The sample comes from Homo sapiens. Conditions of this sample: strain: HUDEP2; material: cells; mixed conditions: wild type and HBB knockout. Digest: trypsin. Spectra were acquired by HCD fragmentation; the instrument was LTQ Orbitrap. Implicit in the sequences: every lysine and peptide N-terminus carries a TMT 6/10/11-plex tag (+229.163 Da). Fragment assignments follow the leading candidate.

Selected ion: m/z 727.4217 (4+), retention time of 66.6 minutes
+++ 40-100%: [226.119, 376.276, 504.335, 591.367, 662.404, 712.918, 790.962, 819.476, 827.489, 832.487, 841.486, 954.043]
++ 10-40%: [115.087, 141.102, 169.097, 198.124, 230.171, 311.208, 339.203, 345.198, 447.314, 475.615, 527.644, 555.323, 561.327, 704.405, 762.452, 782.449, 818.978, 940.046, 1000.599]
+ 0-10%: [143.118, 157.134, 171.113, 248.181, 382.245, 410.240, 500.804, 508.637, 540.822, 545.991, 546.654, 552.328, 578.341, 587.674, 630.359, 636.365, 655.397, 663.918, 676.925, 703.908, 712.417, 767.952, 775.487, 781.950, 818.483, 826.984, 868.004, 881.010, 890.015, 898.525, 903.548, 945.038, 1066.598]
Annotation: 376.276 = y1 +K | 447.314 = y2 +A | 504.335 = y3 +G | 591.367 = y4 +S | 662.404 = y5 +A | 775.487 = y6 +L | 903.548 = y8 +AG | 1000.599 = y9 +P | 500.804 = y9++ | 345.198 = b1 +D | 712.918 = b9++ | 475.615 = b9+++ | 762.452 = b10++ +V | 508.637 = b10+++ | 790.962 = b11++ +G | 527.644 = b11+++ | 841.486 = b12++ +T | 561.327 = b12+++ | 890.015 = b13++ +P | 954.043 = b14++ +Q | 636.365 = b14+++ | 1066.598 = b17++ +PAG | 703.908 = b9-H2O++ | 704.405 = b9-NH3++ | 781.950 = b11-H2O++ | 782.449 = b11-NH3++ | 832.487 = b12-H2O++ | 881.010 = b13-H2O++ | 945.038 = b14-H2O++ | 141.102 = int. PA-CO | 143.118 = int. GL-CO | 169.097 = int. PA | 171.113 = int. GL | 198.124 = int. PQ-CO | 226.119 = int. PQ | 339.203 = int. PAGL | 410.240 = int. PAGLA | 230.171 = tag ion
Proposed peptide: DKRPLSGPDVGTPQPAGLASGAK 0.99
Elemental formula: C119[13C]12H219N32[15N]3O38
Monoisotopic mass: 2905.6594 Da
Precursor error: -0.6 ppm
Matched intensity: 77%
Backbone bonds with an ion: 14 of 22
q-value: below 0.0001
From protein: Serine/threonine-protein kinase PAK 4 (PAK4, O96013)
Location: 176-198
Precursor neutral mass: 2905.658 Da